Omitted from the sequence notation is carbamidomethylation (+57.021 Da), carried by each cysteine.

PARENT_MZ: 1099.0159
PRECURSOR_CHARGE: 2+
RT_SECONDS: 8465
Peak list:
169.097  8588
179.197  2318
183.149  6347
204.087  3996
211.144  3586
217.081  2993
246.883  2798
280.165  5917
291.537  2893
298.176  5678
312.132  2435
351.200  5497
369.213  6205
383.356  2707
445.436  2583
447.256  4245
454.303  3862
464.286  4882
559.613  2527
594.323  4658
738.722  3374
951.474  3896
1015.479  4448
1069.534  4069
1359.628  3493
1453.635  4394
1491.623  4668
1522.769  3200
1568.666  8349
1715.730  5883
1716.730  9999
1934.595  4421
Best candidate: APLSLFDDEEEEDLFASAAK - highly likely
Modified residues: none
Molecular formula: C97H145N21O37
Monoisotopic mass: 2196.0110 Da
Precursor mass error: +2.8 ppm
Bonds covered: 8 of 19
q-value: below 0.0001
From protein: FAM21/CAPZIP domain-containing protein (washc2c, A0A8C4FGQ8)
Organism: Dicentrarchus labrax
Observed mass: 2196.017 Da
Residues the ladder does not order: A1-P2, L3-S4, D8-E11, E12-L14, A16-K20
Matched peaks:
169.10	b2
280.17	PLS-H2O internal
298.18	PLS internal
351.20	b4-H2O
369.21	b4
447.26	y5
464.29	b5-H2O
594.32	y6
951.47	y9
1453.64	y13
1568.67	y14
1715.73	y15
1716.73	y15 M+1

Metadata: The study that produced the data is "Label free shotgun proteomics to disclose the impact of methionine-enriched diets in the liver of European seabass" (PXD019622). In terms of species, the sample is from Dicentrarchus labrax. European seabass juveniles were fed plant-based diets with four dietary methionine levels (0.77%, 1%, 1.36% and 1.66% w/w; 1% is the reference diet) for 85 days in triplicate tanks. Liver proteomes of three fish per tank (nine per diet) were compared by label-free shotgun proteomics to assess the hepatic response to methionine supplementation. Enzyme: trypsin. Mass spectrometer: Q Exactive.